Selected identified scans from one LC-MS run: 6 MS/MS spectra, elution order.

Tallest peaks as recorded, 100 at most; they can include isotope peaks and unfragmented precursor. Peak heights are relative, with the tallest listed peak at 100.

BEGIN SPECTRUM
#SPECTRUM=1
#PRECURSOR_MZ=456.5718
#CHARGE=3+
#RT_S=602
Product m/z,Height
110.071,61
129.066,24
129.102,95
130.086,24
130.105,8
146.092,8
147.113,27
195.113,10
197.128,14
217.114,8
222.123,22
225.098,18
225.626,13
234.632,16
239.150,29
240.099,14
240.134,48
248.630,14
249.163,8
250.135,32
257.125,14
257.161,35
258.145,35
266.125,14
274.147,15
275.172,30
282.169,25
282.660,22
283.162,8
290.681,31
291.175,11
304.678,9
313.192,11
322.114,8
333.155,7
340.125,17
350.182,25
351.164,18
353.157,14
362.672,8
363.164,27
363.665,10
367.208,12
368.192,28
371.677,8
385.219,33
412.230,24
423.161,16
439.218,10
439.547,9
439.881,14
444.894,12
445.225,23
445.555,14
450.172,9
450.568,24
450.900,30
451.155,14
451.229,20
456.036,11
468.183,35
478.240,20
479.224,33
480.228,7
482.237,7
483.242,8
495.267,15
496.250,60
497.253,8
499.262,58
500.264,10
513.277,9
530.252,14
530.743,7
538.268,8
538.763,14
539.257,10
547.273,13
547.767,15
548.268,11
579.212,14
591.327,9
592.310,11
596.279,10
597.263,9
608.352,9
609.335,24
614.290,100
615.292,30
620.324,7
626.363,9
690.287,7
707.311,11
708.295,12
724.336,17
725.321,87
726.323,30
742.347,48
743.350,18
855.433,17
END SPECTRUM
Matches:
1. QKQQLQDSHQK: 99%
Ion assignments: y1 (147.113), y2 (275.172), y3 (412.230), y4 (499.262), y4++ (250.135), y5 (614.290), y6 (742.347), y6++ (371.677), y7 (855.433), y10++ (620.324), b2 (257.161), b3 (385.219), b4 (513.277), b5 (626.363), b9++ (547.273), y1-H2O (129.102), y1-NH3 (130.086), y2-NH3 (258.145), y4-NH3 (482.237), y5-H2O (596.279), y5-NH3 (597.263), y6-H2O (724.336), y6-NH3 (725.321), y6-H2O++ (362.672), y6-NH3++ (363.164), y8-H2O++ (483.242), y9-NH3++ (547.767), b2-H2O (239.150), b2-NH3 (240.134), b3-H2O (367.208), b3-NH3 (368.192), b4-H2O (495.267), b4-NH3 (496.250), b4-NH3++ (248.630), b5-H2O (608.352), b5-NH3 (609.335), b5-H2O++ (304.678), b9-H2O++ (538.268), b9-NH3++ (538.763), parent-H2O+++ (450.568), parent-NH3+++ (450.900), internal-SH (225.098), internal-QQ (257.125), internal-HQ (266.125), internal-DSH-H2O (322.114), internal-DSH (340.125), internal-SHQ (353.157), internal-QDSH (468.183), H immonium (110.071), y1-H2O isotope (130.105), y6-NH3++ isotope (363.665), b4-NH3 isotope (497.253), y4 isotope (500.264), y9-NH3++ isotope (548.268), y5 isotope (615.292), y6-NH3 isotope (726.323), y6 isotope (743.350)

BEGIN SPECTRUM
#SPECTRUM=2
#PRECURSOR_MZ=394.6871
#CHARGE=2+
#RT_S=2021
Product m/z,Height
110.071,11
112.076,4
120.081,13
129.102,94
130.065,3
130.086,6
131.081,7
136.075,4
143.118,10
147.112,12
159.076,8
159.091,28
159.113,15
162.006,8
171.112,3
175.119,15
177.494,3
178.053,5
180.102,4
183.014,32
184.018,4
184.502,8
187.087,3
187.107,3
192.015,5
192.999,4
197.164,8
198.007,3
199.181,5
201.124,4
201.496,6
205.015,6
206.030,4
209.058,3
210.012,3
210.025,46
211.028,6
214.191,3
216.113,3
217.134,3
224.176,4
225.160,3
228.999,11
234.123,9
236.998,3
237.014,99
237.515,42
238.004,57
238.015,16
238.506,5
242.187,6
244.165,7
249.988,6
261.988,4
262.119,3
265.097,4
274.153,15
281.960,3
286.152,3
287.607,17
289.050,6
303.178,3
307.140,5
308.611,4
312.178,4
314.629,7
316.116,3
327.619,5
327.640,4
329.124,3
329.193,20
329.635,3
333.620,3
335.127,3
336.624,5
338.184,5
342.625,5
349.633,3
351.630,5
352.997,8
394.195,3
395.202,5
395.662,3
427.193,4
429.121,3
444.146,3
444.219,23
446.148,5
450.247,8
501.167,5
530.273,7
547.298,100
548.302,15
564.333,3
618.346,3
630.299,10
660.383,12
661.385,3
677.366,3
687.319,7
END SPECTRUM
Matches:
1. TGWN[+0.9840]GPR: 90%
Ion assignments: y1 (175.119), y3 (329.193), y4 (444.219), y5 (630.299), y6 (687.319), b2 (159.076), y4-NH3 (427.193), y5-NH3++ (307.140), a2 (131.081), W immonium (159.091)

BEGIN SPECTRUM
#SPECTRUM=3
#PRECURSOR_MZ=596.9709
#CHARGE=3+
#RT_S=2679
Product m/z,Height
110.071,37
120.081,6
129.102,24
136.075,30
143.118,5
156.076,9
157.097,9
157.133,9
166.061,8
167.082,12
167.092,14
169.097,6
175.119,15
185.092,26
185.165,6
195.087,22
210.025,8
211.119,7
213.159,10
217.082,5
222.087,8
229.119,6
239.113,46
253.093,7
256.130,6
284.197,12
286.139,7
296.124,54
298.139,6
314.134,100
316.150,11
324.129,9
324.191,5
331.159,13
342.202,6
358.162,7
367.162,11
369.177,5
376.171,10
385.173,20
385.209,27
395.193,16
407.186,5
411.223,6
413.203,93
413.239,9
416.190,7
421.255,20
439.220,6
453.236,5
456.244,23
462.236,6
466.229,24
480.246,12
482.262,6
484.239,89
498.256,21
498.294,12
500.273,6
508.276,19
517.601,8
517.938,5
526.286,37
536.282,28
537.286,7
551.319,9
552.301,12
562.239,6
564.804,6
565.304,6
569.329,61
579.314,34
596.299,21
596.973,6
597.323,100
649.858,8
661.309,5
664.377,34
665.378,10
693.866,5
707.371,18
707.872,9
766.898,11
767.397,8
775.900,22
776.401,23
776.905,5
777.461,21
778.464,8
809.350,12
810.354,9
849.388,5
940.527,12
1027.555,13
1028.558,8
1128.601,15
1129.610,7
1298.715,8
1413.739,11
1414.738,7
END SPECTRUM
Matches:
1. THHN[+0.9840]AVTSYLKDVFR: 99%
Ion assignments: y1 (175.119), y3 (421.255), y4 (536.282), y5 (664.377), y6 (777.461), y7 (940.527), y8 (1027.555), y9 (1128.601), y9++ (564.804), y11 (1298.715), y11++ (649.858), y12 (1413.739), y12++ (707.371), y13++ (775.900), y13+++ (517.601), b2 (239.113), b3 (376.171), b5 (562.239), b6 (661.309), b6++ (331.159), b8 (849.388), y13-H2O++ (766.898), b3-H2O (358.162), b8-H2O++ (416.190), a2 (211.119), parent+++ (596.973), internal-N[+0.9840]AV (286.139), internal-HN[+0.9840]A (324.129), H immonium (110.071), F immonium (120.081), Y immonium (136.075), y13+++ isotope (517.938), y4 isotope (537.286), y9++ isotope (565.304), y5 isotope (665.378), y12++ isotope (707.872), y13-H2O++ isotope (767.397), y13++ isotope (776.401), y13++ 2nd isotope (776.905), y6 isotope (778.464), y8 isotope (1028.558), y9 isotope (1129.610), y12 isotope (1414.738)

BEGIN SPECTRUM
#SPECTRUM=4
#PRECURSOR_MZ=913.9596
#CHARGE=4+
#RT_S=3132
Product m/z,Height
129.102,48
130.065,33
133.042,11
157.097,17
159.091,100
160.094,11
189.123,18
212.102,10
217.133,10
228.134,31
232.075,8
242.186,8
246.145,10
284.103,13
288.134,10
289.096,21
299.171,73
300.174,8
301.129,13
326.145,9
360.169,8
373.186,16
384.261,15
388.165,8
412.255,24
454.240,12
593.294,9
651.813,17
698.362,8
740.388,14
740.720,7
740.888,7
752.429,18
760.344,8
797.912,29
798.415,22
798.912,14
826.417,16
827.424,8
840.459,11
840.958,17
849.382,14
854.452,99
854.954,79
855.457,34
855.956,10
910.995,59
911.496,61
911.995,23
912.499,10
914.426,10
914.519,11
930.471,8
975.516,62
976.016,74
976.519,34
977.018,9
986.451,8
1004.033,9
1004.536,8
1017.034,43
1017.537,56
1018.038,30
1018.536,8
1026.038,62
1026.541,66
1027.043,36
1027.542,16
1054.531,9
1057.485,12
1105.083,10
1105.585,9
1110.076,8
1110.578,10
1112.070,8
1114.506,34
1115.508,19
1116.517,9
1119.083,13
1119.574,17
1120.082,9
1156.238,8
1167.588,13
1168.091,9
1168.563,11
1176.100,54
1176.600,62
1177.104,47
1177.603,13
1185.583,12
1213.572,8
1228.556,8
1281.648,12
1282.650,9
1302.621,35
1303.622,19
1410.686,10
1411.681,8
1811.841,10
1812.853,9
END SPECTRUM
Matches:
1. LNALKPDNRIESEGGLIETWNPNNKPFQC[+57.0215]AGVA: 99%
Ion assignments: y2 (189.123), y3 (246.145), y8 (849.382), y12 (1302.621), y12++ (651.813), b2 (228.134), b3 (299.171), b4 (412.255), b7 (752.429), b15++ (797.912), b16++ (854.452), b17++ (910.995), b18++ (975.516), b19++ (1026.038), b20++ (1119.083), b21++ (1176.100), b23++ (1281.648), b19-H2O++ (1017.034), b20-H2O++ (1110.076), b21-NH3++ (1167.588), a4 (384.261), internal-GV-CO (129.102), internal-GV (157.097), internal-NP (212.102), internal-C[+57.0215]A (232.075), internal-LK (242.186), internal-TW (288.134), internal-QC[+57.0215] (289.096), internal-WN (301.129), internal-NPN (326.145), internal-PFQ (373.186), internal-C[+57.0215]AGV (388.165), internal-PNNK (454.240), internal-PNNKPF (698.362), C(cam) immonium (133.042), W immonium (159.091), W immonium isotope (160.094), b3 isotope (300.174), b15++ isotope (798.415), b15++ 2nd isotope (798.912), b16++ isotope (854.954), b16++ 2nd isotope (855.457), b16++ 3rd isotope (855.956), b17++ isotope (911.496), b17++ 2nd isotope (911.995), b17++ 3rd isotope (912.499), b18++ isotope (976.016), b18++ 2nd isotope (976.519), b18++ 3rd isotope (977.018), b19-H2O++ isotope (1017.537), b19-H2O++ 2nd isotope (1018.038), b19-H2O++ 3rd isotope (1018.536), b19++ isotope (1026.541), b19++ 2nd isotope (1027.043), b19++ 3rd isotope (1027.542), b20-H2O++ isotope (1110.578), b21-NH3++ isotope (1168.091), b21++ isotope (1176.600), b21++ 2nd isotope (1177.104), b21++ 3rd isotope (1177.603), y12 isotope (1303.622)

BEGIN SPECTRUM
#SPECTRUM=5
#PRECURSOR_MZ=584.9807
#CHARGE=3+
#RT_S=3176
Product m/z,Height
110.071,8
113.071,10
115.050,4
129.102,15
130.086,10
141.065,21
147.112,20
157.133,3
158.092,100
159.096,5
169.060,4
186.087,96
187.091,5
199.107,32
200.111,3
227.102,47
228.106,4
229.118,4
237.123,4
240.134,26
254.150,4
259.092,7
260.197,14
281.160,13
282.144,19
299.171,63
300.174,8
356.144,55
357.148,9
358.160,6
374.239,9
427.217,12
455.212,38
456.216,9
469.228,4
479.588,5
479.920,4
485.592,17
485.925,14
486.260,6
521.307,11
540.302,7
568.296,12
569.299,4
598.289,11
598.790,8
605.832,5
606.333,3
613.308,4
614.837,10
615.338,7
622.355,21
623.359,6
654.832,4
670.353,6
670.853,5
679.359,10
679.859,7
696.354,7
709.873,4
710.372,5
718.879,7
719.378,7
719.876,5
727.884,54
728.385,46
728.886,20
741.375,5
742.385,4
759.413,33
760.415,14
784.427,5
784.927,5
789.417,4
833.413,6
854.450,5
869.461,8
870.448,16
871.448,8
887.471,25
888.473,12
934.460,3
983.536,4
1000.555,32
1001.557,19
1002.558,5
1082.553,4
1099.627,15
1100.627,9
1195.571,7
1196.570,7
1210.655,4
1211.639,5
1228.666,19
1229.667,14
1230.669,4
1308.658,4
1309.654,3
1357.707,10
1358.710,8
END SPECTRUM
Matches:
1. NALPEEVIQHTFNLK: 99%
Ion assignments: y1 (147.112), y2 (260.197), y3 (374.239), y4 (521.307), y5 (622.355), y6 (759.413), y7 (887.471), y8 (1000.555), y9 (1099.627), y10 (1228.666), y10++ (614.837), y11 (1357.707), y11++ (679.359), y12++ (727.884), y12+++ (485.592), y13++ (784.427), b2 (186.087), b3 (299.171), y1-H2O (129.102), y1-NH3 (130.086), y7-H2O (869.461), y7-NH3 (870.448), y8-NH3 (983.536), y10-H2O (1210.655), y10-NH3 (1211.639), y10-H2O++ (605.832), y11-H2O++ (670.353), y12-H2O++ (718.879), y12-NH3++ (719.378), b2-NH3 (169.060), b3-H2O (281.160), b3-NH3 (282.144), a2 (158.092), internal-PE-CO (199.107), internal-PE (227.102), internal-EV (229.118), internal-EE (259.092), internal-PEE (356.144), internal-EEV (358.160), internal-PEEV (455.212), internal-LPEE (469.228), internal-PEEVI (568.296), internal-PEEVIQ (696.354), H immonium (110.071), a2 isotope (159.096), b2 isotope (187.091), internal-PE-CO isotope (200.111), internal-PE isotope (228.106), b3 isotope (300.174), internal-PEE isotope (357.148), internal-PEEV isotope (456.216), y12+++ isotope (485.925), y12+++ 2nd isotope (486.260), internal-PEEVI isotope (569.299), y10-H2O++ isotope (606.333), y10++ isotope (615.338), y5 isotope (623.359), y11-H2O++ isotope (670.853), y11++ isotope (679.859), y12-NH3++ isotope (719.876), y12++ isotope (728.385), y12++ 2nd isotope (728.886), y6 isotope (760.415), y13++ isotope (784.927), y7-NH3 isotope (871.448), y7 isotope (888.473), y8 isotope (1001.557), y8 2nd isotope (1002.558), y9 isotope (1100.627), y10 isotope (1229.667), y10 2nd isotope (1230.669), y11 isotope (1358.710)

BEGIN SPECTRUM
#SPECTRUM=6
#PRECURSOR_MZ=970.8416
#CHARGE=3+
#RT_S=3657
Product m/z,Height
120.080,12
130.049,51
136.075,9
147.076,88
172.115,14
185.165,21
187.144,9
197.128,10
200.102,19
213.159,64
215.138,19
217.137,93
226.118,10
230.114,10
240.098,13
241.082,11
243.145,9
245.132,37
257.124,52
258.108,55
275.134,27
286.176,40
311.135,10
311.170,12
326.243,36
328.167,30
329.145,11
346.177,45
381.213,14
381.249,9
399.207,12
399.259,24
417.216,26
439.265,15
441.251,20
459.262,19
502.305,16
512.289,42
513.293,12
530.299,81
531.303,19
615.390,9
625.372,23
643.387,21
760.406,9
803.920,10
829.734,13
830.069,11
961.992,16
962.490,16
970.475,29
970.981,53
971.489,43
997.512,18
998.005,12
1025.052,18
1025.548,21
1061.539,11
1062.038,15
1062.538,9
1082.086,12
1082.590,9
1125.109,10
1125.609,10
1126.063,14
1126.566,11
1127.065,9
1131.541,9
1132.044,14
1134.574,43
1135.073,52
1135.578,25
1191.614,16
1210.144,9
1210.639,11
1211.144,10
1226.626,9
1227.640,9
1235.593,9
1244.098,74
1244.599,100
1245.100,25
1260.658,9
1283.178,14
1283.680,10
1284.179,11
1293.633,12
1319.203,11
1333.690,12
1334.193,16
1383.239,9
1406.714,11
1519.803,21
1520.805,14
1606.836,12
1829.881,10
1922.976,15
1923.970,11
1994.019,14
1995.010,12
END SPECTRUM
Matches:
1. MITLAIPVNKPGRFESFFLSSTQAQQ: 99%
Ion assignments: y1 (147.076), y2 (275.134), y16 (1829.881), y20++ (1134.574), y22++ (1226.626), y24++ (1333.690), b2 (245.132), b3 (346.177), b4 (459.262), b5 (530.299), b6 (643.387), b18++ (1025.052), b20++ (1125.109), b23++ (1283.178), y1-NH3 (130.049), y2-H2O (257.124), y2-NH3 (258.108), y3-NH3 (329.145), y20-NH3++ (1126.063), b3-H2O (328.167), b4-H2O (441.251), b5-H2O (512.289), b6-H2O (625.372), b22-H2O++ (1210.144), a2 (217.137), a5 (502.305), a6 (615.390), internal-IT-CO (187.144), internal-PV (197.128), internal-QA (200.102), internal-IT (215.138), internal-TQ (230.114), internal-NK (243.145), internal-TLA (286.176), internal-PVN (311.170), internal-AIPV (381.249), internal-ITLA (399.259), internal-PVNK (439.265), F immonium (120.080), b5-H2O isotope (513.293), b5 isotope (531.303), b18++ isotope (1025.548), b20++ isotope (1125.609), y20-NH3++ isotope (1126.566), y20-NH3++ 2nd isotope (1127.065), y20++ isotope (1135.073), y20++ 2nd isotope (1135.578), b22-H2O++ isotope (1210.639), b22-H2O++ 2nd isotope (1211.144), b23++ isotope (1283.680), b23++ 2nd isotope (1284.179), y24++ isotope (1334.193)

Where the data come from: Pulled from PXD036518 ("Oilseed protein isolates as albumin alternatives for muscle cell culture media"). Experimental condition: organism: Glycine max; material: soybean protein isolate; extract: alkaline extraction, acid precipitation, soluble at pH 7.2, ultrafiltration 3 kDa. Protease: trypsin. Fragmentation by HCD; spectra measured on Orbitrap Exploris 480.